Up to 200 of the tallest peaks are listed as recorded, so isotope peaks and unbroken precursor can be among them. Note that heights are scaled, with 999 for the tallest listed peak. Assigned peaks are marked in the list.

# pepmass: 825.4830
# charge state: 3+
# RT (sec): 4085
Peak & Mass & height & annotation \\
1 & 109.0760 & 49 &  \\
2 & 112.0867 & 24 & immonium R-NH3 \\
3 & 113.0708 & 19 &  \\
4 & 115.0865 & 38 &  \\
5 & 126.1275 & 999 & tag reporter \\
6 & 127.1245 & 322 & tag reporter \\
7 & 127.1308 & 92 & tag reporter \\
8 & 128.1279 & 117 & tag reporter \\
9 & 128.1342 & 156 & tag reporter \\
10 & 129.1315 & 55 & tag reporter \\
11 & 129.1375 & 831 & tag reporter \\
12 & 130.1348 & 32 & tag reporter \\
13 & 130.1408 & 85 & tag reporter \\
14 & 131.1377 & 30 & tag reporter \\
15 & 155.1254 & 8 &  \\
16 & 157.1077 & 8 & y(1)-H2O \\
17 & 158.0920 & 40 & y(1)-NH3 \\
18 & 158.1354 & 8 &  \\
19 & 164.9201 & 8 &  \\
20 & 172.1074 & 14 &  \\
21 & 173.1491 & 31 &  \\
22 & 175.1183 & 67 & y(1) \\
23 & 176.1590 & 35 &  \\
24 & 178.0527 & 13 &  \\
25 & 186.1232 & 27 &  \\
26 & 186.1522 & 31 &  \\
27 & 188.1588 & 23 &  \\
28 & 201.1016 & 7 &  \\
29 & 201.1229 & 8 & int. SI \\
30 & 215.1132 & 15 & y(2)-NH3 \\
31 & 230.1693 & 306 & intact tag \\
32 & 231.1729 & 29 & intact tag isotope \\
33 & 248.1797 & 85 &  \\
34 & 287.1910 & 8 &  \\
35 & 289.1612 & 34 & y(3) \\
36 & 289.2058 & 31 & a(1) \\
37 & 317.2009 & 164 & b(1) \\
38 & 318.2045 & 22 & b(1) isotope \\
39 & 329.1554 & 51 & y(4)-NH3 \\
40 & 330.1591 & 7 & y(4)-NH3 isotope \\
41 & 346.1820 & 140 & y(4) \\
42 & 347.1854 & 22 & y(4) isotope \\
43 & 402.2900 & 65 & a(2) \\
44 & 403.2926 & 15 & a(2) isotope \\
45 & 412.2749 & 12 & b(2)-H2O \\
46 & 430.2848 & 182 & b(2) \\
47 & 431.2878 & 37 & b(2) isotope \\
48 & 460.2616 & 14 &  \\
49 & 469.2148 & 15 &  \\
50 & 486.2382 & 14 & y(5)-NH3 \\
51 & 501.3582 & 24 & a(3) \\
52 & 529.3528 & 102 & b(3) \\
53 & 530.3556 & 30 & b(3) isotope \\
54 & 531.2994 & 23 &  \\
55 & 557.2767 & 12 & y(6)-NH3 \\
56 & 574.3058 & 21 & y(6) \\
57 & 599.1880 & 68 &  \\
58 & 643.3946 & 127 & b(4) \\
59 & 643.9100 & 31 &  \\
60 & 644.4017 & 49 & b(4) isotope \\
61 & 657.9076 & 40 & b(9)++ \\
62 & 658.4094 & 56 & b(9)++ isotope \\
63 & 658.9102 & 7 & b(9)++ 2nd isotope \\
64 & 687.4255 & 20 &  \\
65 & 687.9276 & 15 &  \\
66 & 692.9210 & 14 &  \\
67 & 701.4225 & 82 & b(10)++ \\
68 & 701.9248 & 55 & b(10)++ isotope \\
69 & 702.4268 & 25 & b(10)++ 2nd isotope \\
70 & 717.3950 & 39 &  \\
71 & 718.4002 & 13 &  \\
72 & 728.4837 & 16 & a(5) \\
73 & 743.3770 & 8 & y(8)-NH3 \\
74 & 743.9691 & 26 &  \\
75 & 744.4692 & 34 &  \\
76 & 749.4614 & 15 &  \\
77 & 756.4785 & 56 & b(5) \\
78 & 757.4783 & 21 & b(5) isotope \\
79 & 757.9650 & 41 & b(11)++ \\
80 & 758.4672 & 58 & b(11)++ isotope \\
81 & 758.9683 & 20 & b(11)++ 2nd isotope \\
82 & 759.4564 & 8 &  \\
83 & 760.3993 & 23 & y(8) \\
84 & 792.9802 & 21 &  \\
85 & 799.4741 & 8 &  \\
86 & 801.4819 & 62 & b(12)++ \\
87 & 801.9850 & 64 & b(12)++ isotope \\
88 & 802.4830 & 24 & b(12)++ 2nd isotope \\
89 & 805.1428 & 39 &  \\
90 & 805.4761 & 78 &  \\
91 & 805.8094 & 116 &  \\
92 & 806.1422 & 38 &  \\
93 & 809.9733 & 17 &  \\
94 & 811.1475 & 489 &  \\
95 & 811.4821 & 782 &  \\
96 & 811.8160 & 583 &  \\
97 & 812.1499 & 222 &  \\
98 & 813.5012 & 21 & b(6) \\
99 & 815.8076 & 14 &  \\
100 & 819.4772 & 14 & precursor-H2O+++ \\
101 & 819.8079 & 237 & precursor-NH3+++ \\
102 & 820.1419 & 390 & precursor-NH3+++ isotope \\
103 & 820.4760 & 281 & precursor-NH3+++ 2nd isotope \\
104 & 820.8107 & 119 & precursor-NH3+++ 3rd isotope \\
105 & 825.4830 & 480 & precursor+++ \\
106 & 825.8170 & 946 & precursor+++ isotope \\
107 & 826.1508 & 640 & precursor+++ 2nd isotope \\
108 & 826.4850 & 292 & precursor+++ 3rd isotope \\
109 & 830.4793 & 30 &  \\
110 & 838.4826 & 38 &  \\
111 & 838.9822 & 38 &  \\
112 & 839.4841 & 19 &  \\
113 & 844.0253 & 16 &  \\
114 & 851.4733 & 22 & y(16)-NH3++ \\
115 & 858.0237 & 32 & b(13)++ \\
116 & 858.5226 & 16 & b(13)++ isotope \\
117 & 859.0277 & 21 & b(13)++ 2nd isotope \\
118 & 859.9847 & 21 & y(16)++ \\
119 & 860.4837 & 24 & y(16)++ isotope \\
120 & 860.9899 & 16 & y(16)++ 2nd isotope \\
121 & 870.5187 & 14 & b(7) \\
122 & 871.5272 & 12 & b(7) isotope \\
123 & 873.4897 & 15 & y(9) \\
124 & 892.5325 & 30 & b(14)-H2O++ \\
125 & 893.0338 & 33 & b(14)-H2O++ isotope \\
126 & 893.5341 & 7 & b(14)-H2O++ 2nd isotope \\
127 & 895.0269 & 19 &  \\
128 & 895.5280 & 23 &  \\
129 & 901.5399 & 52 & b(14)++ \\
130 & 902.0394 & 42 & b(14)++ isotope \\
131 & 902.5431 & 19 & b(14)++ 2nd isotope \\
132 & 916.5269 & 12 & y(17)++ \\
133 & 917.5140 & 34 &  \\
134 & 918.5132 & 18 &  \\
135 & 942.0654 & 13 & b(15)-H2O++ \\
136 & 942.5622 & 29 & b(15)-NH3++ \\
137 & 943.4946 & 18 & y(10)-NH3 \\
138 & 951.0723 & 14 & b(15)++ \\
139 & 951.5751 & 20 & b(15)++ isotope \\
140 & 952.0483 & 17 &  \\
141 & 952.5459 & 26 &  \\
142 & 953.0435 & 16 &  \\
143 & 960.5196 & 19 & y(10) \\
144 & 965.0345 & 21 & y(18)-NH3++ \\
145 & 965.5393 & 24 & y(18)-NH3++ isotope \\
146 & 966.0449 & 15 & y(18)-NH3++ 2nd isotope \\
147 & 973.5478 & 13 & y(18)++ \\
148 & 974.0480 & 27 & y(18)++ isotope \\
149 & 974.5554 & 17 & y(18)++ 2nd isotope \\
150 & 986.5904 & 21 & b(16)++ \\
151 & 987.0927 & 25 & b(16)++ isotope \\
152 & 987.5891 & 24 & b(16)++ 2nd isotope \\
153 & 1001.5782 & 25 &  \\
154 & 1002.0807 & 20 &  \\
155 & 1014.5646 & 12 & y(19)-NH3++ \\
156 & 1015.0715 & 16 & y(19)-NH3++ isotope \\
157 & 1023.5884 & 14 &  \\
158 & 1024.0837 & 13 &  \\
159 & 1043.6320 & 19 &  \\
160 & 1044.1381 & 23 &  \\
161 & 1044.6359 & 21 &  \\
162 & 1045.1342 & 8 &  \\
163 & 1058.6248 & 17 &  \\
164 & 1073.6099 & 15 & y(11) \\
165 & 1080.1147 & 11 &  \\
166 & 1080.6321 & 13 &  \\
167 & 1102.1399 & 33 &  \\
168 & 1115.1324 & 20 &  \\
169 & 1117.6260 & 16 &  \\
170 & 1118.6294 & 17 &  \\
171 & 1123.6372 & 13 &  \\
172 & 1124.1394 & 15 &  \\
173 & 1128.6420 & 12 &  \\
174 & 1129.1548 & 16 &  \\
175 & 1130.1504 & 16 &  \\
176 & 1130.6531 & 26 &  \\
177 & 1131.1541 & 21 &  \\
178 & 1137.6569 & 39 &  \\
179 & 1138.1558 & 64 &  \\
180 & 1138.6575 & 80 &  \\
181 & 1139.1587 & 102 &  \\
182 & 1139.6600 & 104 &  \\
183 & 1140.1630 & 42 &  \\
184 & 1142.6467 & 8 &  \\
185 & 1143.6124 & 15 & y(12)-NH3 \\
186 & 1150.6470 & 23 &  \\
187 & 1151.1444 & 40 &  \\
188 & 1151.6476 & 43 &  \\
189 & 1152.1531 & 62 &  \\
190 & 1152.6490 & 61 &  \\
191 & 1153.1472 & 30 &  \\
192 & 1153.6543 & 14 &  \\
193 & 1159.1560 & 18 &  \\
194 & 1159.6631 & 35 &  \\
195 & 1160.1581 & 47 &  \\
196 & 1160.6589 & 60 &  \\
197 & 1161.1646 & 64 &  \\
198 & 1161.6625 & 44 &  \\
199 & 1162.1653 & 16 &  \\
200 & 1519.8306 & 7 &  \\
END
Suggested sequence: [TMT6plex]-SLVNLGGSK[TMT6plex]SISISVAR[Deamidated]GGGR
Confidence: 0.90
PTMs: a TMT 6/10/11-plex tag on the N-terminus, a TMT 6/10/11-plex tag on K9 and citrullination on R17 | Calculated mass: 2473.4382 Da | Mass error: -4.5 ppm | Intensity explained: 66% | Protein's organism: Homo sapiens | Observed mass: 2473.427 Da

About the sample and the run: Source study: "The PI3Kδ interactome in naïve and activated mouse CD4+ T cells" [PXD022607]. organism=Mus musculus. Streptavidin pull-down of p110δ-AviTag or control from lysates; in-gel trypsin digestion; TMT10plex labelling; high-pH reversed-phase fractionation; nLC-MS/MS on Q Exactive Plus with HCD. Experimental condition: material: CD4+ T cell blasts; extract: streptavidin affinity purification; mixed: p110δ-AviTag vs control pull-down, unstimulated vs TCR-stimulated. Proteolysis was carried out with trypsin. Mass spectrometer Q Exactive Plus, fragmentation HCD.